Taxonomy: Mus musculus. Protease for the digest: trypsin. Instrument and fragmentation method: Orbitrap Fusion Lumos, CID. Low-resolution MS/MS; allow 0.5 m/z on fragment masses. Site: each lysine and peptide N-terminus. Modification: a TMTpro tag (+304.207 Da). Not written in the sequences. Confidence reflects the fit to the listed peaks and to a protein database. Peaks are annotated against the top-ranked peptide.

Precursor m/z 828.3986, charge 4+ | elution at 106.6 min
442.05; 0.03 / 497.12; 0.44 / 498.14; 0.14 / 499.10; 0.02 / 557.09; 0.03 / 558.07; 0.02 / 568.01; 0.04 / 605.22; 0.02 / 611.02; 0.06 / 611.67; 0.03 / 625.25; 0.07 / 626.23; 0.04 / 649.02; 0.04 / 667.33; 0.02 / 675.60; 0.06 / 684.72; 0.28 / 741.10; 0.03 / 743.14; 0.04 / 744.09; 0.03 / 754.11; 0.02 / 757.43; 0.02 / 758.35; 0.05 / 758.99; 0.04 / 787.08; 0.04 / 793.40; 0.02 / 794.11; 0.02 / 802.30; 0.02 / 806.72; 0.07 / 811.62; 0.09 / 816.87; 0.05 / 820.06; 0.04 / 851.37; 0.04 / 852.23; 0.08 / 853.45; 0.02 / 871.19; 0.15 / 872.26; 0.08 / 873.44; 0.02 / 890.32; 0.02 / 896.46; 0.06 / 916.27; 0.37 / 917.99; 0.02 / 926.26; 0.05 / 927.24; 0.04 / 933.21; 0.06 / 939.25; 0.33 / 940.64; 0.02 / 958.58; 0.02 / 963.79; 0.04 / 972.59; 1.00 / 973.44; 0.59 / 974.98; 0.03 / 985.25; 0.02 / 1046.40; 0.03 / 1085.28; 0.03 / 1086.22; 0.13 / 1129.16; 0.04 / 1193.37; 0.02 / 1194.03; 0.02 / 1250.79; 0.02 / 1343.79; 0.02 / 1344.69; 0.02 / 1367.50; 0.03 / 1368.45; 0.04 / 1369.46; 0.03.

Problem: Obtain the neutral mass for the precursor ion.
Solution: From (m/z − 1.00728) × 4 we get 3309.565 Da.

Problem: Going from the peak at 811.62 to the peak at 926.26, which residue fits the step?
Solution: A residue mass of 115.03, that of aspartate (D), matches the observed gap of 114.64.

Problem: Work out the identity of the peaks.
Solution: y5 at 497.12 | y6 at 625.25 | y8 at 811.62 | y9 at 926.26 | y13 at 1367.50 | y23 3+ at 871.19 | b13 2+ at 916.27 | b14 2+ at 972.59 | b17 2+ at 1129.16 | b9 2+ or y13 2+ at 684.72 | y5 isotope at 498.14 | y6 isotope at 626.23

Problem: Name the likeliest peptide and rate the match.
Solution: AVQPHQQQM(+15.99)FGEELPESQDGEQPGPAR (prob. 0.98)

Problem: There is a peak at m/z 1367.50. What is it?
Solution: The peak at m/z 1367.50 is assigned to y13, which represents the last 13 residues (PESQDGEQPGPAR), charge 1+.

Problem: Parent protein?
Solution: RNA polymerase II subunit A C-terminal domain phosphatase (Ctdp1, Q7TSG2), residues 798 to 824.

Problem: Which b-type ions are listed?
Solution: b13, b14 and b17.